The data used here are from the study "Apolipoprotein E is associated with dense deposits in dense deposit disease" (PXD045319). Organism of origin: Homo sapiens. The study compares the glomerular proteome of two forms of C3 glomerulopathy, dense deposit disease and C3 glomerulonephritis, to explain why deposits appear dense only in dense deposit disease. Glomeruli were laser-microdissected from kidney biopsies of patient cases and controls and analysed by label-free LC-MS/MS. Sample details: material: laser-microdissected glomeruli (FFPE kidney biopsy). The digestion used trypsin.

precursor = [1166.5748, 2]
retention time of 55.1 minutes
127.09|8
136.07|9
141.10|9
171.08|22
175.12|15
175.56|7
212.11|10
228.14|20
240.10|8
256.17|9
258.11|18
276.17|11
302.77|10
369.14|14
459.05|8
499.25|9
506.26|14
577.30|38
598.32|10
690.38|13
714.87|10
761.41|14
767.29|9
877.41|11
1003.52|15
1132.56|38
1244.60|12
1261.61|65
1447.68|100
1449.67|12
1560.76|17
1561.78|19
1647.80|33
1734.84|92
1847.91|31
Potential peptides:
#1 VQEQLSSLWEENQALATQ[Deamidated]TR [0.98]
Mods: deamidation on Q18 | Molecular formula: C99H158N28O37 | Intensity explained: 77% | Bonds covered: 15 of 19 | Protein match: Laminin subunit alpha-5 (LAMA5, O15230) | Position in protein: 2352-2371 | Organism: Homo sapiens | Neutral mass: 2331.135 Da | Order not shown by the fragments: V1-Q2, E3-Q4, N12-Q13, T17-Q18
Peak annotations:
m/z 1447.68: y12+
m/z 1734.84: y15+
m/z 1261.61: y11+
m/z 1132.56: y10+
m/z 577.30: y5+
m/z 1647.80: y14+
m/z 1847.91: y16+
m/z 228.14: b2+
m/z 258.11: int QE
m/z 1560.76: y13+
m/z 1003.52: y9+
m/z 175.12: y1+
m/z 506.26: y4+
m/z 761.41: y7+
m/z 690.38: y6+
m/z 276.17: y2+
m/z 598.32: b5+
m/z 256.17: int ALA
m/z 499.25: int QEQL
m/z 240.10: int QE-H2O